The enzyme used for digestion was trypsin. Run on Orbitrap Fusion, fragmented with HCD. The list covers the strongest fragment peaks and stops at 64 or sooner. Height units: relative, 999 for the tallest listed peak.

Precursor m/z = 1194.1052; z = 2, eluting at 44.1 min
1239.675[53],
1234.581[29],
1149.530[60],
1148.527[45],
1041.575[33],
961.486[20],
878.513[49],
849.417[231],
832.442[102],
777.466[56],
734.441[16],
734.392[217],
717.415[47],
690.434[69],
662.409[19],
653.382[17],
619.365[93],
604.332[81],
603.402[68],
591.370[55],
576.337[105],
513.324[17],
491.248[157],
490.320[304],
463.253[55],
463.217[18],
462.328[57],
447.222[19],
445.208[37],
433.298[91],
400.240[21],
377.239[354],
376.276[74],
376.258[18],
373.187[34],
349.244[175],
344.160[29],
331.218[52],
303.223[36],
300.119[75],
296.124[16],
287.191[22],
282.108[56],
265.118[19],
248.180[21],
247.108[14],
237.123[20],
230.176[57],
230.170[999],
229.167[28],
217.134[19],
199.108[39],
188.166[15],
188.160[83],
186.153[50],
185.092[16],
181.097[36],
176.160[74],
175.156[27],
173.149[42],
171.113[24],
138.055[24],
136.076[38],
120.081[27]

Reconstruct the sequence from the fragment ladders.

Neutral precursor mass: 2386.196 Da, from m/z 1194.1052 at charge 2+.

The y series goes from the C-terminus, and its starting value is water plus a proton (19.018):
y1 376.276: +357.258 = K(+229.16)
y2 433.298: +57.022 = G
y4 603.402: +170.104 = a gap that may be A + V, or G + L/I (this step gives no order)
y5 690.434: +87.032 = S
y6 777.466: +87.032 = S
y7 878.513: +101.047 = T
y8 1041.575: +163.062 = Y
y10 1239.675: +198.100 = a gap that may be P + T (this step gives no order)
Step from the last y ion to MH+: 1147.53 = an unassigned stretch

The b series goes from the N-terminus, and its starting value is a proton (1.007):
b1 377.239: +376.232 = F with the terminal +229.16
b2 490.320: +113.081 = L/I
b3 619.365: +129.045 = E
b4 734.392: +115.027 = D
b5 849.417: +115.025 = D
b(n) 1148.527: +299.110 = an unassigned stretch

Sequence with mass gaps: (+229.16)-FLEDD[299.110 Da][198.100 Da]YTSS[170.104 Da]GK(+229.16). L is written for L/I.

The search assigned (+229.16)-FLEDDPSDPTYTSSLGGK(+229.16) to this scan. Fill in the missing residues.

299.110 = PSD (calculated 299.112)
198.100 = PT (calculated 198.100)
170.104 = LG (calculated 170.106)
Peptide mass: 2386.195 Da (calculated).

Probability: 0.99
Annotation: 376.276: y1+, 433.298: y2+, 603.402: y4+, 690.434: y5+, 777.466: y6+, 878.513: y7+, 1041.575: y8+, 1239.675: y10+, 377.239: b1+, 490.320: b2+, 619.365: b3+, 734.392: b4+, 849.417: b5+, 1148.527: b8+, 349.244: a1+, 462.328: a2+, 591.370: a3+, 171.113: internal-LG, 181.097: internal-PT-H2O, 185.092: internal-PS, 199.108: internal-PT, 237.123: internal-TY-CO, 247.108: internal-TY-H2O, 265.118: internal-TY, 282.108: internal-DPS-H2O, 300.119: internal-DPS, 463.217: internal-PTYT, 120.081: immonium F, 136.076: immonium Y, 230.170: tag ion, 1149.530: b8+ iso1